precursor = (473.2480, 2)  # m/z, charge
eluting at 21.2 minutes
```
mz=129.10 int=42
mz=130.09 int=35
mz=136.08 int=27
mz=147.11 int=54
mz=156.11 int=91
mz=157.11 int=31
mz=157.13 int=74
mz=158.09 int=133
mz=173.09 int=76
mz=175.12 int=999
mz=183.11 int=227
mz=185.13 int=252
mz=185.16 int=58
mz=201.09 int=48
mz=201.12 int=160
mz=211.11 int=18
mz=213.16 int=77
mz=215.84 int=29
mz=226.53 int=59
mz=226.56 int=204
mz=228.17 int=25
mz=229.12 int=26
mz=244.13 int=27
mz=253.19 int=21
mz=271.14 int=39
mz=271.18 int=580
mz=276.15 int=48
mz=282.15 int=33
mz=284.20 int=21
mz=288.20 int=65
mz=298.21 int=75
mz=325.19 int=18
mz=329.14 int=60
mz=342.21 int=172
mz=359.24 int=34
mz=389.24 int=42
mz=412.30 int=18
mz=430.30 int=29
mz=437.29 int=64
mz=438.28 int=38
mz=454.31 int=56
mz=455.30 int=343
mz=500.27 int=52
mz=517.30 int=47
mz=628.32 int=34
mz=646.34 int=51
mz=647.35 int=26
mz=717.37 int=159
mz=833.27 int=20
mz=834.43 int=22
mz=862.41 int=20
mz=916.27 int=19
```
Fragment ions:
y1+ +K	147.11
y2+ +E	276.15
y3+ +L	389.24
y4+ +Q	517.30
y5+ +E	646.34
y6+ +A	717.37
b2+ +EV	229.12
y1-H2O+	129.10
y1-NH3+	130.09
y4-NH3+	500.27
y5-H2O+	628.32
b2-H2O+	211.11
b3-H2O+	282.15
a2+	201.12
Interpretation: EVAEQLEK
Certainty: very strong, 99%
Other contenders: n/a
PTMs: none | Monoisotopic mass: 944.4815 Da | Precursor error: -0.0 ppm | Explained intensity: 16% | Termini: one end was not made by the enzyme | Order not fixed by the main ion series: E1-V2

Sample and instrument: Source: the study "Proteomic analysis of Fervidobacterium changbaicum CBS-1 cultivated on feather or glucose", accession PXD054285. The material is from Fervidobacterium changbaicum. Sample conditions: strain: CBS-1; genome: CP026721. Digestion protease: trypsin. Measurements were performed with Orbitrap Exploris 480 as the instrument.